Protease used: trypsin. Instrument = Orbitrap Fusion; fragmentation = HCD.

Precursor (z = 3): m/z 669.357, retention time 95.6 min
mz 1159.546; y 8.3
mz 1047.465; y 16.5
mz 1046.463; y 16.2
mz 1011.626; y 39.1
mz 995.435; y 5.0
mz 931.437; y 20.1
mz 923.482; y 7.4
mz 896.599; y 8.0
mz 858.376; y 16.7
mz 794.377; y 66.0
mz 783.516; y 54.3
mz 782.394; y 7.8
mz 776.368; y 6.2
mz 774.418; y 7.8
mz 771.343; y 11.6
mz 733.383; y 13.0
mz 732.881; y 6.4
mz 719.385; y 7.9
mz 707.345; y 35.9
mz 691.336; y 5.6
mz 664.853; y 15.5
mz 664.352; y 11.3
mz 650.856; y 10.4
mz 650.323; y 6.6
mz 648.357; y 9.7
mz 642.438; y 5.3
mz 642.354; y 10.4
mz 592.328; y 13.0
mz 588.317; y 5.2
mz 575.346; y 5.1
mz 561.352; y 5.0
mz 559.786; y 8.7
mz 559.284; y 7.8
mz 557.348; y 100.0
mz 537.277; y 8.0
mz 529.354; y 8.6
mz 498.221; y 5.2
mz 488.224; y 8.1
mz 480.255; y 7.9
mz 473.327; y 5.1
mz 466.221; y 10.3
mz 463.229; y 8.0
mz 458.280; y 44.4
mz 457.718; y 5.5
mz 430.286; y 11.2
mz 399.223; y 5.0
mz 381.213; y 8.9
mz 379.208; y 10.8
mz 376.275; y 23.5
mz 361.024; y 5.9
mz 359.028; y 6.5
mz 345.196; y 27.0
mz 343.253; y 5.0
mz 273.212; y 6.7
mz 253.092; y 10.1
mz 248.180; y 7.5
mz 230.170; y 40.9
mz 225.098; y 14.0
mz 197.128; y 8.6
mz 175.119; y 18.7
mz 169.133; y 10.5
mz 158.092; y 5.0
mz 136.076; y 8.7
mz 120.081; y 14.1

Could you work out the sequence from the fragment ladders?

The precursor ion (m/z 669.357, charge 3+) has a neutral mass of 2005.049 Da.

y ions, from the C-terminus, starting at water plus a proton (19.018):
y1 175.119: +156.101 = R
y3 379.208: +204.089 = a gap that could be F + G
y4 480.255: +101.047 = T
y ion 771.343: +291.088 = an unread stretch
y ion 858.376: +87.033 = S
y ion 995.435: +137.059 = H
From the final y ion to the full peptide (MH+): 1010.62 = an unread stretch

The b ions, taken from the N-terminus, build up from a proton (1.007):
b1 345.196: +344.189 = D with the terminal +229.16
b2 458.280: +113.084 = L/I
b3 557.348: +99.068 = V
b5 783.516: +226.168 = a mass that would fit L/I + L/I
b6 896.599: +113.083 = L/I
b7 1011.626: +115.027 = D

The steps fix (tmt)-DLV(226.168 Da)LDHS(291.088 Da)T(204.089 Da)R, where a mass stands for residues that they leave open. I and L are not distinguished.

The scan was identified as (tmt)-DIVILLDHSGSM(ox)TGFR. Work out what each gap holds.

Gap 226.168 -> IL (226.168)
Gap 291.088 -> GSM(ox) (291.089)
Gap 204.089 -> GF (204.090)
Peptide mass: 2005.051 Da (calculated).

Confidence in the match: 0.99
Fragment annotation: 120.081 (F immonium); 158.092 (y_1-17); 175.119 (y_1); 225.098 (internal HS); 230.170 (cleaved tag); 253.092 (internal DH); 345.196 (b_1); 379.208 (y_3); 430.286 (a_2); 458.280 (b_2); 463.229 (y_4-17); 466.221 (y_9-64^2+); 480.255 (y_4); 498.221 (y_9^2+); 529.354 (a_3); 557.348 (b_3); 650.323 (y_6-64); 707.345 (y_7-64); 771.343 (y_7); 783.516 (b_5); 794.377 (y_8-64); 858.376 (y_8); 896.599 (b_6); 931.437 (y_9-64); 995.435 (y_9); 1011.626 (b_7); 1046.463 (y_10-64); 1047.465 (y_10-64 isotope); 1159.546 (y_11-64)